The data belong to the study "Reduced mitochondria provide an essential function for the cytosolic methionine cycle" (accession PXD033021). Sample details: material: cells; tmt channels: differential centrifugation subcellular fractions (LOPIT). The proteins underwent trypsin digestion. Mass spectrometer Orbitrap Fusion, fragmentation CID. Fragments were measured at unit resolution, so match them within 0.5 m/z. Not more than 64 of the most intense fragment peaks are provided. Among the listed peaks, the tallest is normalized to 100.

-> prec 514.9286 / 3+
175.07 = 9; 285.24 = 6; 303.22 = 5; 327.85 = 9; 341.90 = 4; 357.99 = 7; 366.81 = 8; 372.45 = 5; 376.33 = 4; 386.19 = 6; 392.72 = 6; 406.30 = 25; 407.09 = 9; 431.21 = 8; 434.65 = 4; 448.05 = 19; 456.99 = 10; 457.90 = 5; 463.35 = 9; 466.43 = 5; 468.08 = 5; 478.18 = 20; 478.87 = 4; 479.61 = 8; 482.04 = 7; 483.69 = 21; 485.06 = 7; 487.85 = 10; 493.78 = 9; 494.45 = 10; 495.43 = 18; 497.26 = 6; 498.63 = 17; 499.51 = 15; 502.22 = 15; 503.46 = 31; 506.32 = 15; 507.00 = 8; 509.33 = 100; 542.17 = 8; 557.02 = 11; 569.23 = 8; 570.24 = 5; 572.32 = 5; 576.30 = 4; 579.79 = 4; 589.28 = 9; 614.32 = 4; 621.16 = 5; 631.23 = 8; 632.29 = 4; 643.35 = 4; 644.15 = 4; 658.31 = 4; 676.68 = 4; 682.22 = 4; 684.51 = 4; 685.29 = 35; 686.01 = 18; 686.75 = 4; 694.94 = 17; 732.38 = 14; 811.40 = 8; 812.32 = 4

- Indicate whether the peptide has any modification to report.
  Yes, it carries a TMT 6/10/11-plex tag on the N-terminus.

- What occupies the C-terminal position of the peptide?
  Arginine, symbol R.

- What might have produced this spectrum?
  [TMT6plex]-HSDIETEAQQR (0.99)

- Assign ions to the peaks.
  y1 175.07, y2 303.22, y6^2+ 366.81, b5^2+ 406.30, y3 or y7^2+ 431.21, b6^2+ 456.99, y8^2+ 487.85, y4 502.22, p-H2O^3+ 509.33, b8^2+ 557.02, b3 569.23, y10^2+ 589.28, y5 631.23, y5 isotope 632.29, b4 682.22, b10^2+ 685.29, y6 732.38, b5 811.40, b5 isotope 812.32

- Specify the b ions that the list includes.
  b3, b4, b5, b6, b8 and b10.